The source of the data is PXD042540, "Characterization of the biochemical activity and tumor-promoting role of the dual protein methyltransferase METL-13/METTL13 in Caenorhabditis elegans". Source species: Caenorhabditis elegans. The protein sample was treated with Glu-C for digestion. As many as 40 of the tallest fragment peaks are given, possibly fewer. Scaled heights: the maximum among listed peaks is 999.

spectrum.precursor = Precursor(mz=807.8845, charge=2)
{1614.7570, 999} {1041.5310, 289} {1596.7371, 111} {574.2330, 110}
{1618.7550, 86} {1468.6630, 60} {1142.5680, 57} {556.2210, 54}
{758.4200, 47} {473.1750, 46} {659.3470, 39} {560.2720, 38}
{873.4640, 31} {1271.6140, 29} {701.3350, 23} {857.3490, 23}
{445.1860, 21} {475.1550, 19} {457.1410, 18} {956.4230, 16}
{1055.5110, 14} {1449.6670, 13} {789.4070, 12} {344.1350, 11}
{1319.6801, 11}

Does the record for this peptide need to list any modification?
No, none.

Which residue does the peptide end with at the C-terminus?
Glutamine [Q].

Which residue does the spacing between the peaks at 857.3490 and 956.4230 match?
Observed 99.0740, residue mass 99.0684, matched to valine (V).

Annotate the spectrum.
560.27 → y4
659.35 → y5
758.42 → y6
1041.53 → y9
1142.57 → y10
1271.61 → y11
574.23 → b5
857.35 → b8
956.42 → b9
1468.66 → b13
556.22 → b5-18
1614.76 → prec

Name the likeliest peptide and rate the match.
VDEETPADVVERQQ - confident, 99%

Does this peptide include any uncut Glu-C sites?
3, located after E3, E4 and E11.

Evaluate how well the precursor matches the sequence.
Against the calculated m/z of 807.8839, the error is +0.7 ppm.

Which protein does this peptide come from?
Probable histone-binding protein lin-53 (lin-53, P90916), residues 404 to 417.

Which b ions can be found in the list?
b5, b8, b9 and b13.